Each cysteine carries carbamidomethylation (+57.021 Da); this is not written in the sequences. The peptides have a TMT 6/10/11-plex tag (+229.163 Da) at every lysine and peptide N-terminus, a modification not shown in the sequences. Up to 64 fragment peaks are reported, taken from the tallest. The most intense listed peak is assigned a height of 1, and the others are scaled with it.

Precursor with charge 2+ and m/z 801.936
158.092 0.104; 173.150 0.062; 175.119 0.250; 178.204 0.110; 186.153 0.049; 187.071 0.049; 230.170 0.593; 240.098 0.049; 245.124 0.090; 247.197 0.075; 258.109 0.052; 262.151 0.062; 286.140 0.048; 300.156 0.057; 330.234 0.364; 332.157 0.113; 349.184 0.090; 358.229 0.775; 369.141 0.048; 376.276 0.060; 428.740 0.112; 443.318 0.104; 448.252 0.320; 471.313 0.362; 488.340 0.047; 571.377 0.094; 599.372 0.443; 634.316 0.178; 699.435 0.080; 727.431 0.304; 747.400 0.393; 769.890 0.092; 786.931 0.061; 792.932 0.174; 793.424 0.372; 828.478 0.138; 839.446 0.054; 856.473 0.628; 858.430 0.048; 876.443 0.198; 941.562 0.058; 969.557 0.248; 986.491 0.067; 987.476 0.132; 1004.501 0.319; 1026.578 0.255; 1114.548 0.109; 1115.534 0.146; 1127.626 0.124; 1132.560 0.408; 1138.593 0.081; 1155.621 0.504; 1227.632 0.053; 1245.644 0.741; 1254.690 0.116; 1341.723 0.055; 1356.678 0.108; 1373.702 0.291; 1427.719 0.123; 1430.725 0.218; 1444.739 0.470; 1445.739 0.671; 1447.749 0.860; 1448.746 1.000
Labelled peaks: 175.119: y1 +R; 262.151: y2 +S; 349.184: y3 +S; 448.252: y4 +V; 634.316: y6 +GE; 747.400: y7 +L; 876.443: y8 +E; 1004.501: y9 +Q; 1132.560: y10 +Q; 1245.644: y11 +L; 358.229: b1 +Q; 471.313: b2 +L; 599.372: b3 +Q; 727.431: b4 +Q; 856.473: b5 +E; 969.557: b6 +L; 1026.578: b7 +G; 1155.621: b8 +E; 1254.690: b9 +V; 1341.723: b10 +S; 158.092: y1-NH3; 245.124: y2-NH3; 332.157: y3-NH3; 858.430: y8-H2O; 986.491: y9-H2O; 987.476: y9-NH3; 1114.548: y10-H2O; 1115.534: y10-NH3; 1227.632: y11-H2O; 839.446: b5-NH3; 1138.593: b8-NH3; 330.234: a1; 443.318: a2; 571.377: a3; 699.435: a4; 828.478: a5; 941.562: a6; 1127.626: a8; 792.932: prec-H2O++; 793.424: prec-NH3++; 187.071: int. GE; 240.098: int. QE-H2O; 258.109: int. QE; 286.140: int. GEV; 300.156: int. ELG; 230.170: tag ion
Proposed sequence: QLQQELGEVSSR
How sure: 99%
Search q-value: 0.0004; Protein: Apolipoprotein A-V (Apoa5, Q8C7G5); Location: 90-101; Organism: Mus musculus; Observed mass: 1601.857 Da; Residues the ladder does not order: none

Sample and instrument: The material is from Mus musculus. Proteolysis: trypsin. Acquired on Orbitrap Fusion Lumos with HCD.